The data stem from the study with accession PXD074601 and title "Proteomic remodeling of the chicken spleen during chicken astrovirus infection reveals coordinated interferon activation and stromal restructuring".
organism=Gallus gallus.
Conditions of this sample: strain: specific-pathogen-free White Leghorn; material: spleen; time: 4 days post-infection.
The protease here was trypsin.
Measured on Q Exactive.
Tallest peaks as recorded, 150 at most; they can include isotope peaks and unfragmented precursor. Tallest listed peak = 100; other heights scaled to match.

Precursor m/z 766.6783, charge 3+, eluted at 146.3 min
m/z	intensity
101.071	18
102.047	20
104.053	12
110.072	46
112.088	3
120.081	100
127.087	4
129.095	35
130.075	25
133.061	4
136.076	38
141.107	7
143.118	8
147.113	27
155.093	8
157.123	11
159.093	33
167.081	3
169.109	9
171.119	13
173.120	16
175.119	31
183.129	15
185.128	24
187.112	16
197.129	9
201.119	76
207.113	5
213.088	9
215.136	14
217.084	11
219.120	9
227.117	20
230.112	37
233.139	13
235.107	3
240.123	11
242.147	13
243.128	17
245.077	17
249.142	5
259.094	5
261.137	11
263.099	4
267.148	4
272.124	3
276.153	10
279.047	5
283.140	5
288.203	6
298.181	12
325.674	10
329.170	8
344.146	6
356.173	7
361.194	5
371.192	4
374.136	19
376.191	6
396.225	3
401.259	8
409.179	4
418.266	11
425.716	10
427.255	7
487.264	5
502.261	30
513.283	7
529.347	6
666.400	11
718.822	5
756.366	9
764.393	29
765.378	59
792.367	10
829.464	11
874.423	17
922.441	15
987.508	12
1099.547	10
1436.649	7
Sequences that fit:
* DIDEEIFDDDDFYHQLLR | very likely
Formula: C102H144N24O37
Calculated mass: 2297.0124 Da
Intensity explained: 25%
Bond coverage: 8 of 17
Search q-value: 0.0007
From protein: Protein AATF (AATF, Q5ZIM6)
Residues: 450-467
Measured neutral mass: 2297.013 Da
Order taken from the database: D1-D3, E4-I6, D8-F12, Q15-L16
Explained peaks: {"175.119": "y(1)", "288.203": "y(2)", "529.347": "y(4)", "666.400": "y(5)", "829.464": "y(6)", "1436.649": "y(11)", "718.822": "y(11)++", "792.367": "y(12)++", "344.146": "b(3)", "101.071": "imm(Q)", "110.072": "imm(H)", "112.088": "imm(R-NH3)", "120.081": "imm(F)", "136.076": "imm(Y)"}